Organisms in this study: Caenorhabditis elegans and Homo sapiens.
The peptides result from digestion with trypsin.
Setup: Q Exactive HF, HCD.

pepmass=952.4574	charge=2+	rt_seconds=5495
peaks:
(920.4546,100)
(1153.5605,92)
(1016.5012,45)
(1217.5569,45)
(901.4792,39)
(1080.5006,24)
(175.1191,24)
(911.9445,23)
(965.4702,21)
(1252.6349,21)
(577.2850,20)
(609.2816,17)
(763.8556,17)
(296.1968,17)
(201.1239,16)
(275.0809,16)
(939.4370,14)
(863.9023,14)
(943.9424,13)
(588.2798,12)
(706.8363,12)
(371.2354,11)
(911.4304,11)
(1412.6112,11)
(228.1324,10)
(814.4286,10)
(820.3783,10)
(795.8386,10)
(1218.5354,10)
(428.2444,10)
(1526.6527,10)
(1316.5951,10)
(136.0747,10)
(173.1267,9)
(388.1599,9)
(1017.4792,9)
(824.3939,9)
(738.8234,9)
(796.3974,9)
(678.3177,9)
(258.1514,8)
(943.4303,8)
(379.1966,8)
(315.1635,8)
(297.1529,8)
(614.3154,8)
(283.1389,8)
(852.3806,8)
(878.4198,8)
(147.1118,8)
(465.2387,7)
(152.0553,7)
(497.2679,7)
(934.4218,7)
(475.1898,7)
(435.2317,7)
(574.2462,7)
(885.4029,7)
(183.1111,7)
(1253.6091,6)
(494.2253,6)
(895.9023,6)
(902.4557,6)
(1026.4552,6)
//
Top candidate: LSLNC[Carbamidomethyl]VHDSSINELM[Oxidation]R
Probability correct: 99%
Mods: carbamidomethylation on C5 and oxidation on M15
Formula: C77H130N24O28S2
Calculated monoisotopic mass: 1902.8928 Da
Bonds covered: 12 of 15
Protein: Nop domain-containing protein (nol-58, O45012)
Species: Caenorhabditis elegans
Neutral mass: 1902.900 Da
What each peak is: 173.1267 = a2+, 175.1191 = y1+, 183.1111 = b2-H2O+, 201.1239 = b2+, 258.1514 = y2-CH4SO+, 296.1968 = b3-H2O+, 297.1529 = int(SLN-H2O), 315.1635 = int(SLN), 371.2354 = y3-CH4SO+, 388.1599 = int(LNC[Carbamidomethyl]), 428.2444 = b4+, 435.2317 = y3+, 475.1898 = int(SLNC[Carbamidomethyl]), 588.2798 = b5+, 609.2816 = y10++, 614.3154 = y5-CH4SO+, 678.3177 = y5+, 738.8234 = y12++, 795.8386 = y13++, 814.4286 = y7-CH4SO+, 824.3939 = b7+, 852.3806 = y14++, 863.9023 = y15-CH4SO++, 878.4198 = y7+, 895.9023 = y15++, 911.4304 = a8+, 939.4370 = b8+, 943.4303 = precursor-H2O++, 943.9424 = precursor-NH3++, 965.4702 = y8+, 1026.4552 = b9+, 1080.5006 = y9+, 1217.5569 = y10+, 1316.5951 = y11+